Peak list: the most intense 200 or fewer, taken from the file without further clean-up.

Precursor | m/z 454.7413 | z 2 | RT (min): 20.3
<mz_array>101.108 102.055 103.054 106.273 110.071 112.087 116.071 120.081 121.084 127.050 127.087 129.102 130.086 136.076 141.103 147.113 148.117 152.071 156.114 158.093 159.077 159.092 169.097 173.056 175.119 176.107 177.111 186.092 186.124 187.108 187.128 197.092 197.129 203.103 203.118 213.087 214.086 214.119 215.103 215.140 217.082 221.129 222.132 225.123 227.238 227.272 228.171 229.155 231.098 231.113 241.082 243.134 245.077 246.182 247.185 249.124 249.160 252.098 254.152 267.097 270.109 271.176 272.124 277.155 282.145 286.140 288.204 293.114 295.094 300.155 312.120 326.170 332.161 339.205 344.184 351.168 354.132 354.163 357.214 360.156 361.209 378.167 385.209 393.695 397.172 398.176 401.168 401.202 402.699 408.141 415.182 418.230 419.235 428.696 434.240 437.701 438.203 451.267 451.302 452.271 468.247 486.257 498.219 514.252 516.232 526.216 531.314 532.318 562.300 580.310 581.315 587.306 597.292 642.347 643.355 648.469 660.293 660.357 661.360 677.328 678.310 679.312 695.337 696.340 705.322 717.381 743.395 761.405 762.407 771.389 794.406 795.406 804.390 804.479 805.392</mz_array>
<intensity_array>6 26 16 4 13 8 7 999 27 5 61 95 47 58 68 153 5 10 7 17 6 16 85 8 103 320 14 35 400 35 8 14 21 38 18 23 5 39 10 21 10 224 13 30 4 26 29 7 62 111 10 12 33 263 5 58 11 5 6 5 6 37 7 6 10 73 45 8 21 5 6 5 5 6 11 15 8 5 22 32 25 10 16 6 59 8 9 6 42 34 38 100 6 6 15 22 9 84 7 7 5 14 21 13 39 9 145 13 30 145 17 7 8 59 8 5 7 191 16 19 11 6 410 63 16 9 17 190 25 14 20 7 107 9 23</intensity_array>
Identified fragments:
ion	m/z
y1 +K	147.113
y2 +V	246.182
y3 +D	361.209
y4 +G	418.230
y5 +L	531.314
y6 +E	660.357
y7 +T	761.405
b2 +FT	249.124
b3 +E	378.167
y1-H2O	129.102
y1-NH3	130.086
y2-H2O	228.171
y2-NH3	229.155
y3-NH3	344.184
y4-NH3	401.202
y6-H2O	642.347
y7-H2O	743.395
b2-H2O	231.113
b3-H2O	360.156
a2	221.129
int. GD	173.056
int. DV-CO	187.108
int. TE-CO	203.103
int. TE-H2O	213.087
int. DV	215.103
int. EL-CO	215.140
int. EL-H2O	225.123
int. TE	231.098
int. EL	243.134
int. GDV	272.124
int. ELG-H2O	282.145
int. LGD	286.140
int. ELG	300.155
int. LGDV	385.209
int. ELGD	415.182
immonium K	101.108
immonium E	102.055
immonium F	120.081
immonium F 13C	121.084
y1 13C	148.117
a2 13C	222.132
y2 13C	247.185
y4 13C	419.235
y5 13C	532.318
y6-H2O 13C	643.355
y6 13C	661.360
y7 13C	762.407
Putative peptide: FTELGDVK
How sure: 99%
Formula: C41H65N9O14
Precursor mass error: +3.2 ppm
Explained intensity: 52%
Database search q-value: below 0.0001
Precursor neutral mass: 907.468 Da

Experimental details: For digestion, trypsin was used. Fragmentation: HCD.